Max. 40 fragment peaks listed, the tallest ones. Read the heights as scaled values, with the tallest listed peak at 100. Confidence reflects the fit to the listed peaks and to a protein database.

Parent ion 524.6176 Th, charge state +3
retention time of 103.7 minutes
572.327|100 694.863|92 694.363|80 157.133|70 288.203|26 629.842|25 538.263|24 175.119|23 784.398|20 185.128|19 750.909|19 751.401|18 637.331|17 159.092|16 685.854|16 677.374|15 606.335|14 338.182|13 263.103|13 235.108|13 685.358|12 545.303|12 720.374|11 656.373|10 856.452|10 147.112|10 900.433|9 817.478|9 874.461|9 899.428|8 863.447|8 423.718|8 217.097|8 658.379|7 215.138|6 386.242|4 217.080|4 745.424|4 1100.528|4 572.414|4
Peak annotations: y1 175.119, y2 288.203, y4 545.303, y5 658.379, y6 745.424, y7 874.461, y9++ 572.327, y10++ 629.842, y11++ 694.363, y12++ 750.909, b2 185.128, y7-H2O 856.452, y11-H2O++ 685.358, y11-NH3++ 685.854, a2 157.133, internal-ES 217.080, y11++ 13C 694.863
Peptide call: ALEDIRESIQELR, probability 99%
Calculated mass: 1570.8315 Da
Precursor error: -0.3 ppm
Matched intensity: 67%
Neutral mass: 1570.831 Da
Stretches of unproven order: I5-R6, Q10-E11
Further peaks fit a co-eluting peptide: FDFVAEYR, 2+, precursor 523.75. Ions: b2 263.103, y2 338.182, y4 538.263, y5 637.331, y6 784.398, y7 899.428

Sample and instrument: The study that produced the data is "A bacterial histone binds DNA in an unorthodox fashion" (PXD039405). The proteins underwent trypsin digestion. Peptide fragmentation: HCD.